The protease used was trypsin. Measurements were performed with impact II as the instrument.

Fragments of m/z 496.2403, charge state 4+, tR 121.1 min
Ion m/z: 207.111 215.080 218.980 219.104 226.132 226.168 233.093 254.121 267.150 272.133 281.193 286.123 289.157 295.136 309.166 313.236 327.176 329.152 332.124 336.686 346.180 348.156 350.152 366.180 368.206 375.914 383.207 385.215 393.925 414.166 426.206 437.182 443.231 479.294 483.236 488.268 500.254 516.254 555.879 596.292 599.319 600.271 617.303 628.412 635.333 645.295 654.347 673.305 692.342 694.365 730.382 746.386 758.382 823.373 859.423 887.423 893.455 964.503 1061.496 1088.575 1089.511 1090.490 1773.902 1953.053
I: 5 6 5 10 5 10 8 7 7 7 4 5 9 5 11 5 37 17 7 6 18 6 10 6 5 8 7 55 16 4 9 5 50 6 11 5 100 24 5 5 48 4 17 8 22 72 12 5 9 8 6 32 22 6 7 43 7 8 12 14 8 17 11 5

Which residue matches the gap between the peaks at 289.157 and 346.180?
Peak-to-peak difference 57.023; matches glycine (G), residue mass 57.021.

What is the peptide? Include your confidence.
RLDMELEMAFFVGPGNR (fairly high)

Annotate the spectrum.
500.25 y5, 645.30 b5, 385.22 b3, 443.23 y4, 599.32 y6, 887.42 b7, 746.39 y7, 516.25 b4, 758.38 b6, 346.18 y3, 329.15 y3-NH3, 617.30 a5, 1061.50 a9, 350.15 int. MAF, 426.21 y4-NH3, 289.16 y2, 1089.51 b9, 964.50 y9, 893.46 y8, 859.42 a7, 272.13 y2-NH3, 332.12 int. EMA, 730.38 a6, 366.18 int. AFF

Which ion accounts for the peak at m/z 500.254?
Identity of m/z 500.254: y5 - the last 5 residues (GPGNR), charge 1+.

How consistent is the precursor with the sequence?
Calc. m/z 496.2460, error -11.5 ppm.